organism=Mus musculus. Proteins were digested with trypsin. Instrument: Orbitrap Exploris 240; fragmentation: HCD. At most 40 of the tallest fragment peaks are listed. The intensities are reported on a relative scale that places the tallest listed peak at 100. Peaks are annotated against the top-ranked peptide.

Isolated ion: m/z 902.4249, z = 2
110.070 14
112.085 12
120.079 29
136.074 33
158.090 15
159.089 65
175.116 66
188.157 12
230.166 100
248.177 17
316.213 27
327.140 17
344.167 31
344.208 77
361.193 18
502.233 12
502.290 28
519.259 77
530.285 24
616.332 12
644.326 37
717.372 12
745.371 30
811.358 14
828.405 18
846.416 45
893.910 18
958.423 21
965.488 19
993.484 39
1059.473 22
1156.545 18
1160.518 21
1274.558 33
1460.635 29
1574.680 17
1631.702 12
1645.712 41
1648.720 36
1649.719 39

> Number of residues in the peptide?
Number of residues: 12.

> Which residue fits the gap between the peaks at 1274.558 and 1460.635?
Between the peaks lies a gap of 186.077, matching tryptophan (W), for which the residue mass is 186.079.

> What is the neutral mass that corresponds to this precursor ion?
The calculation (m/z − 1.00728) × 2 returns 1802.835 Da.

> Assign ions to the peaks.
175.116,y1
361.193,y2
519.259,y4
811.358,y6
958.423,y7
1059.473,y8
1160.518,y9
1274.558,y10
1460.635,y11
344.208,b1
530.285,b2
644.326,b3
745.371,b4
846.416,b5
993.484,b6
1156.545,b7
158.090,y1-NH3
344.167,y2-NH3
502.233,y4-NH3
828.405,b5-H2O
316.213,a1
502.290,a2
616.332,a3
717.372,a4
965.488,a6
893.910,p-NH3(2+)
112.085,immonium R-NH3
120.079,immonium F
136.074,immonium Y
159.089,immonium W
230.166,intact tag

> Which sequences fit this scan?
(+229.16)-NWNTTFYEGTWR - near certain, 99%

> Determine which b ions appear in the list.
b1, b2, b3, b4, b5, b6 and b7.

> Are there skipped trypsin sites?
It has none.